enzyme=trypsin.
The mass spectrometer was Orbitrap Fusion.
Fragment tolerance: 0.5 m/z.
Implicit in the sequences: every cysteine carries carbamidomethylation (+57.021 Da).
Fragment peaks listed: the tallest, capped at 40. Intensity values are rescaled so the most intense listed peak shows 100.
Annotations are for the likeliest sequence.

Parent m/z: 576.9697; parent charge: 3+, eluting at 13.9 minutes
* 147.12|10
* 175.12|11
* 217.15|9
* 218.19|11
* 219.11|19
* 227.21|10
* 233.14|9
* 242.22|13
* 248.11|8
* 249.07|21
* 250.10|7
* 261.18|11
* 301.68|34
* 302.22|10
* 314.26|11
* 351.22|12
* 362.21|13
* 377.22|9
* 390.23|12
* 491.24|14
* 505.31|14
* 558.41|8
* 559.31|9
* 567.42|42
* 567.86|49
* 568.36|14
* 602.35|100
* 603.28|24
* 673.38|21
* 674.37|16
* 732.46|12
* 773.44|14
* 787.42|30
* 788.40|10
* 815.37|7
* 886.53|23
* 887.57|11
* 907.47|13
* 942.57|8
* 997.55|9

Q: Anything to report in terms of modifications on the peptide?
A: None to report.

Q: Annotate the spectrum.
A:
y1 175.12
b2 242.22
y5²⁺ 301.68
y3 377.22
y4 505.31
y5 602.35
y5 isotope 603.28
y6 673.38
b6 732.46
y7 787.42
y7 isotope 788.40
b8 942.57
y9 997.55

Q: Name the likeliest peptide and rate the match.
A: IKPYETPLNAPQSDR - 99%